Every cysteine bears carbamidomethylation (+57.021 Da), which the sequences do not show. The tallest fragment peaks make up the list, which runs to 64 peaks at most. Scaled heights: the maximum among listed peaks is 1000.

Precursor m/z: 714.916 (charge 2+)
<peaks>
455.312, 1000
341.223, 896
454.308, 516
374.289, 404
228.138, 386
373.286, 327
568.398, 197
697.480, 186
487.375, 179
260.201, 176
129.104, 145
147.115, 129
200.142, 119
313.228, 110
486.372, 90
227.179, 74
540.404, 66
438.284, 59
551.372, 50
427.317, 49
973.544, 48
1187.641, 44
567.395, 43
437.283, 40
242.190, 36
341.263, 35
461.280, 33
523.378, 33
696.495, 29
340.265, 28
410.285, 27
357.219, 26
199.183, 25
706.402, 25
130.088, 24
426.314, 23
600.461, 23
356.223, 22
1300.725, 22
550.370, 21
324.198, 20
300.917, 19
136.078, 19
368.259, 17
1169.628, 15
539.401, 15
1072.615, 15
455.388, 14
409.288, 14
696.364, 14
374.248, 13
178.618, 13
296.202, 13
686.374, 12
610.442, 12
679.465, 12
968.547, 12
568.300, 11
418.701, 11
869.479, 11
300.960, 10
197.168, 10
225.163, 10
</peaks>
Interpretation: KLDVGDQLVSNLK [very likely, 90%]
Elemental formula: C62H109N17O21
Theoretical neutral mass: 1427.7984 Da
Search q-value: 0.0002
Precursor neutral mass: 1427.817 Da
Order not shown by the fragments: G5-L8
Matched peaks: y1-H2O+ at 129.10 | y1-NH3+ at 130.09 | y1+ at 147.12 | b2-NH3+ at 225.16 | b2+ at 242.19 | y2+ at 260.20 | b3+ at 357.22 | y3+ at 374.25 | b4-H2O+ at 438.28 | y4+ at 461.28 | parent-NH3++ at 706.40 | b8+ at 869.48 | b9+ at 968.55 | y9+ at 973.54 | y10+ at 1072.62 | b11+ at 1169.63 | y11+ at 1187.64 | y12+ at 1300.73

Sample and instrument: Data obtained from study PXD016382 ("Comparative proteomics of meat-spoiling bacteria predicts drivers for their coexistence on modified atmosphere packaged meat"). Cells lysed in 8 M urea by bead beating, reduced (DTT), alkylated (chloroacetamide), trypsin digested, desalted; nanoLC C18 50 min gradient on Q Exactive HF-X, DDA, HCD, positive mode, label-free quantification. Protease for the digest: trypsin. Spectra were acquired by HCD fragmentation; the instrument was Q Exactive HF-X.